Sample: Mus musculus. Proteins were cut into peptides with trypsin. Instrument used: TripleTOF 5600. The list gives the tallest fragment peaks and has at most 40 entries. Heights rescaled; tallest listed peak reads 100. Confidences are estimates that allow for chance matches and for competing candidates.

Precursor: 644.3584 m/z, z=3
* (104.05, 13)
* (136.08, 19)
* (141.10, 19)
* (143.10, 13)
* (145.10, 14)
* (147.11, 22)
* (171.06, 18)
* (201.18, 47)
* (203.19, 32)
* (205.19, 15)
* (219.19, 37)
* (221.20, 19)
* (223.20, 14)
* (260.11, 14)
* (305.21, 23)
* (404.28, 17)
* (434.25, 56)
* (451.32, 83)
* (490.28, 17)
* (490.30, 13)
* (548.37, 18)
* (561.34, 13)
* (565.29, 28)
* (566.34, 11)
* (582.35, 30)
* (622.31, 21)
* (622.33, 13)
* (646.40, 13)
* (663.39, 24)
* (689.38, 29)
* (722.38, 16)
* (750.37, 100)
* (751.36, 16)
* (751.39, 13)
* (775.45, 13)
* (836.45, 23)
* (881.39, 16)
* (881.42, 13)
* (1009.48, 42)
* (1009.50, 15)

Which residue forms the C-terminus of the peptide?
Lysine, K.

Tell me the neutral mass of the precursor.
Computed: 1930.053 Da. Method: (m/z − 1.00728) × 3.

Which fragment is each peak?
451.32 y1; 582.35 y2; 434.25 b1; 565.29 b2; 622.31 b3; 750.37 b4; 881.42 b5; 1009.48 b6; 104.05 imm. M; 305.21 cleaved tag

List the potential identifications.
(itraq8)-EMGQMQVLQMK(itraq8)
Match probability: 0.90

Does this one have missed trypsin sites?
None were missed.

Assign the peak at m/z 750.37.
m/z 750.37, ion b4, the first 4 residues (EMGQ), charge 1+.

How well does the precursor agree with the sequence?
The deviation from the calculated m/z of 644.3506 is +12.1 ppm.